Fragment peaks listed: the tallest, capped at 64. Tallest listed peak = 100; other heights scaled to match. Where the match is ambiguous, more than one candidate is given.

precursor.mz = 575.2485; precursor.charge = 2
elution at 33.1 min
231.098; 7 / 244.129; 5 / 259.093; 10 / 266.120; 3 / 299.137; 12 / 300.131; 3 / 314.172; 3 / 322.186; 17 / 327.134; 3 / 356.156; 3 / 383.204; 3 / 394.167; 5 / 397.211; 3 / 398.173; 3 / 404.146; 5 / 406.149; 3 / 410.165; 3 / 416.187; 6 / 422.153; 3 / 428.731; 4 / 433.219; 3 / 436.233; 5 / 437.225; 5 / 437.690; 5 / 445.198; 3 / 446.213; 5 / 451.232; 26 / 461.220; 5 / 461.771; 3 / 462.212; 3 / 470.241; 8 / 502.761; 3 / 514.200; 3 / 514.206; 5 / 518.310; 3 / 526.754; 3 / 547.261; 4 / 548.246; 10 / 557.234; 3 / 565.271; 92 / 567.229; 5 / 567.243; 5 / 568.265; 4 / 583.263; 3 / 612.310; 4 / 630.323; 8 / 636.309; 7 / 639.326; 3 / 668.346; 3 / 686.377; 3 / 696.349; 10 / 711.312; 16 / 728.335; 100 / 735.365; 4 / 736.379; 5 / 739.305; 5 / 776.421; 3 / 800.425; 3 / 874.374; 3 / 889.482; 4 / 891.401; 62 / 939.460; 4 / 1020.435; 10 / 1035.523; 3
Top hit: EEYYNEFR
ID confidence: firm
Mods: none; Explained intensity: 69%; Bond coverage: 6 of 7; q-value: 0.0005
Matched peaks:
* 322.186 = y2
* 451.232 = y3
* 565.271 = y4
* 728.335 = y5
* 891.401 = y6
* 1020.435 = y7
* 259.093 = b2
* 422.153 = b3
* 433.219 = y3-H2O
* 547.261 = y4-H2O
* 548.246 = y4-NH3
* 711.312 = y5-NH3
* 356.156 = y5-NH3²⁺
* 874.374 = y6-NH3
* 437.690 = y6-NH3²⁺
* 404.146 = b3-H2O
* 231.098 = a2
* 394.167 = a3
* 299.137 = internal YY-CO
* 327.134 = internal YY

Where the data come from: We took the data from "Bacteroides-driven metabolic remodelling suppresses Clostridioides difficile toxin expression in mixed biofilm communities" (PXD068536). This one is from Phocaeicola dorei CL02T00C15. Sample conditions: strain: CL02T00C15; medium: SAB+ broth. Proteins were proteolysed with trypsin. Spectra from timsTOF Pro.